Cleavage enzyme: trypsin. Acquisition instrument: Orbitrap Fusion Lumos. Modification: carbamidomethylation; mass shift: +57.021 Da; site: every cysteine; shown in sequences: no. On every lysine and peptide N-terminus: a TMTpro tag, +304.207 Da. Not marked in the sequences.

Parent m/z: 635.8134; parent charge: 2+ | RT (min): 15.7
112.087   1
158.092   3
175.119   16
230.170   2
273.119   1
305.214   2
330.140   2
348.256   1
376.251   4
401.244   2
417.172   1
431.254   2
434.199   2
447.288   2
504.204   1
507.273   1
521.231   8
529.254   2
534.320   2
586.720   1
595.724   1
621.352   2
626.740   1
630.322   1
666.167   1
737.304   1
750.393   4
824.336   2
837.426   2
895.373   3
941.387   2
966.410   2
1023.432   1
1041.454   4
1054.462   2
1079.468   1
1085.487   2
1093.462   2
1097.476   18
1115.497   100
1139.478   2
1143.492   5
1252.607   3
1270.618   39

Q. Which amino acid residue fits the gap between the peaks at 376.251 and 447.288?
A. The interval measures 71.037 and matches alanine (A), residue mass 71.037.

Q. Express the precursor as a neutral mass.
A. The value is 1269.612 Da, the product of (m/z − 1.00728) and 2.

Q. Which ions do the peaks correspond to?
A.
m/z 175.119: y1+
m/z 434.199: y4+
m/z 521.231: y5+
m/z 737.304: y7+
m/z 824.336: y8+
m/z 895.373: y9+
m/z 376.251: b1+
m/z 447.288: b2+
m/z 534.320: b3+
m/z 621.352: b4+
m/z 750.393: b5+
m/z 837.426: b6+
m/z 158.092: y1-NH3+
m/z 273.119: y2-NH3+
m/z 330.140: y3-NH3+
m/z 417.172: y4-NH3+
m/z 504.204: y5-NH3+
m/z 348.256: a1+
m/z 1270.618: p+
m/z 112.087: imm. R-NH3
m/z 305.214: cleaved tag

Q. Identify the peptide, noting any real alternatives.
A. AASSESSGDR
Probability: 0.99

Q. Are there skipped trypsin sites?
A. None present.

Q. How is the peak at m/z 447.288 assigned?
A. At m/z 447.288 the ion is b2+, which denotes the first 2 residues (AA), charge 1+.

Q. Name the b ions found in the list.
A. b1, b2, b3, b4, b5 and b6.

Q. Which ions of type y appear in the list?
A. y1, y4, y5, y7, y8 and y9.